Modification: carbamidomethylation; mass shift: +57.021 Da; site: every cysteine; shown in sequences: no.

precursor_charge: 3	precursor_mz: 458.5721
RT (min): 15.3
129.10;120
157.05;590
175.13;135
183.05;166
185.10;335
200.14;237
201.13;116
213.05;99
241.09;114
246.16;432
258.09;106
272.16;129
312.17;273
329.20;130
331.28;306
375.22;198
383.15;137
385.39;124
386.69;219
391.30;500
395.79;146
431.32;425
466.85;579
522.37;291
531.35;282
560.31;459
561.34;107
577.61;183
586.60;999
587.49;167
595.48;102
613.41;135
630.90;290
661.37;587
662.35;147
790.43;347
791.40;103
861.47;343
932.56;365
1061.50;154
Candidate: LAQEAAETGKEAR (secure)
Mods: none; Error: -0.1 ppm; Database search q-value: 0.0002; From protein: DNA ligase (ligA, A0ABU5LU73); Order not fixed by the main ion series: G9-K10
What each peak is:
mz,ion
157.05,a2 or y1-H2O
175.13,y1
185.10,b2
246.16,y2
331.28,y6 2+
375.22,y3
386.69,y7-H2O 2+
395.79,y7 2+
431.32,y8 2+
466.85,y9 2+
522.37,y10-H2O 2+
531.35,y10 2+
560.31,y5
561.34,y5 isotope
595.48,y11 2+
630.90,y12 2+
661.37,y6
662.35,y6 isotope
790.43,y7
791.40,y7 isotope
861.47,y8
932.56,y9
1061.50,y10

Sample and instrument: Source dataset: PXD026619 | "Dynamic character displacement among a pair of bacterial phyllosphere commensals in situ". The study's record names Rhizobium sp. Leaf68 and Sphingomonas sp. Leaf257. Digestion protease: trypsin. The spectra come from Orbitrap Fusion, and fragmentation was by HCD. Fragment tolerance: 0.5 m/z.